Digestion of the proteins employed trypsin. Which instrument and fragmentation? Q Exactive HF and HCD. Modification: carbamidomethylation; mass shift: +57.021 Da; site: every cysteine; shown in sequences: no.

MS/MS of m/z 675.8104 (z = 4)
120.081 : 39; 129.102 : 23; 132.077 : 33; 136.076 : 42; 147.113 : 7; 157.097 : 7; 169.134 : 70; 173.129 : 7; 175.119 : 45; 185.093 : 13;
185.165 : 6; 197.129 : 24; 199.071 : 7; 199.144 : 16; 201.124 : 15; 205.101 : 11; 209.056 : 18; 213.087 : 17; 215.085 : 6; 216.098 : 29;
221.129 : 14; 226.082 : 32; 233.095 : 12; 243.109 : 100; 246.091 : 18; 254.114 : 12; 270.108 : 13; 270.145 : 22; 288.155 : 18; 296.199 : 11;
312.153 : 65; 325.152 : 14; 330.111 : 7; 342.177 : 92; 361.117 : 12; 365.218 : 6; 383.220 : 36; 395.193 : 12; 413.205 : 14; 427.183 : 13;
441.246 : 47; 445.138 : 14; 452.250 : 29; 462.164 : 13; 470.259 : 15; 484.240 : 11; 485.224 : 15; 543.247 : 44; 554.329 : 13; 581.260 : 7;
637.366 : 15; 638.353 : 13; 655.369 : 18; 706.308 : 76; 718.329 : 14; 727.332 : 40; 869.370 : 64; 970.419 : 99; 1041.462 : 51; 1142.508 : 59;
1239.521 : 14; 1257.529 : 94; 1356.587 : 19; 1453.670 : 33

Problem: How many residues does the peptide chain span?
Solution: It contains 23 residues.

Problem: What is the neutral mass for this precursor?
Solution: Taking the proton mass 1.00728 off the m/z and then multiplying by 4 gives 2699.212 Da.

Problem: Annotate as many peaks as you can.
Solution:
175.119,y1
383.220,y3
543.247,y4
706.308,y5
869.370,y6
970.419,y7
1041.462,y8
1142.508,y9
1257.529,y10
1356.587,y11
1453.670,y12
727.332,y12++
485.224,y12+++
243.109,b2
342.177,b3
441.246,b4
554.329,b5
655.369,b6
1239.521,y10-H2O
718.329,y12-H2O++
226.082,b2-NH3
325.152,b3-NH3
637.366,b6-H2O
638.353,b6-NH3
169.134,int(PV-CO)
185.093,int(DP-CO)
197.129,int(PV)
199.144,int(VV)
205.101,int(TM-CO)
213.087,int(DP)
215.085,int(TM-H2O)
216.098,int(TN)
233.095,int(TM)
246.091,int(NM)
361.117,int(NMD)
413.205,int(PVDT)
427.183,int(DPVD)
462.164,int(TNMD)
484.240,int(PVDTA)
136.076,immonium Y

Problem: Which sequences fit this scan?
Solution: NQVVLTMTNMDPVDTATYYCAHR, 0.99

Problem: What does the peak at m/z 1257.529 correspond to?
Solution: m/z 1257.529 represents y10, namely the last 10 residues (DTATYYCAHR), charge 1+.